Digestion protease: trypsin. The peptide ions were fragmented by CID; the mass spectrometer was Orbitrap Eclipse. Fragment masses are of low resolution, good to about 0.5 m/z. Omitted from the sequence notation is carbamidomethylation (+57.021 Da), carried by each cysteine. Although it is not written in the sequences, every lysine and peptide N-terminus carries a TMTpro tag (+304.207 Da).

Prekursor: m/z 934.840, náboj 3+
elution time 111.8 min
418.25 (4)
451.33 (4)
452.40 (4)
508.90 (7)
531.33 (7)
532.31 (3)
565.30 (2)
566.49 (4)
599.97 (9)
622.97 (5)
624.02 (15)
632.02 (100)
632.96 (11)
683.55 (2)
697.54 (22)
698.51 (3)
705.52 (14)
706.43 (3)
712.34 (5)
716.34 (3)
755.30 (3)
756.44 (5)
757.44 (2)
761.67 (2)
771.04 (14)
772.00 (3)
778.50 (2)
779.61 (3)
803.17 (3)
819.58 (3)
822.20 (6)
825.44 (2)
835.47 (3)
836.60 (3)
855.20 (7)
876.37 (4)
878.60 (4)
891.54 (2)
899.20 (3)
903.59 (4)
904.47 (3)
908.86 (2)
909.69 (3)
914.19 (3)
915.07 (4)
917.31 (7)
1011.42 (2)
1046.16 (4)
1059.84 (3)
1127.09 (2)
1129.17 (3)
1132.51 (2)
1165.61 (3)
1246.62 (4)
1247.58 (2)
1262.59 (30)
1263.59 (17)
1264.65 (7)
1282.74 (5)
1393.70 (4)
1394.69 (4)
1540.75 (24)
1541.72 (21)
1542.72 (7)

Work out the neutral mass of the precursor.
2801.498 Da, from (m/z − 1.00728) × 3.

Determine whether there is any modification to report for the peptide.
Yes. Mods: oxidation on M16.

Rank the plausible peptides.
ILPQFLDDFFPPQDIM[+15.9949]NK (99%)

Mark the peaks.
418.25 = b1, 451.33 = y1, 531.33 = b2, 532.31 = b2 iso1, 565.30 = y2, 624.02 = b8++, 632.02 = y8++, 697.54 = b9++, 705.52 = y9++, 712.34 = y3, 756.44 = b4, 757.44 = b4 iso1, 771.04 = b10++, 819.58 = b11++, 825.44 = y4, 836.60 = y11++, 903.59 = b5, 904.47 = b5 iso1, 1046.16 = b15++, 1165.61 = y7, 1246.62 = b8, 1247.58 = b8 iso1, 1262.59 = y8, 1263.59 = y8 iso1, 1393.70 = b9, 1394.69 = b9 iso1, 1540.75 = b10, 1541.72 = b10 iso1

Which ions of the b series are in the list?
b1, b2, b4, b5, b8, b9, b10, b11 and b15.

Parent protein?
Huntingtin (HTT, P42858), residues 2979 to 2996.

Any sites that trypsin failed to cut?
No missed sites.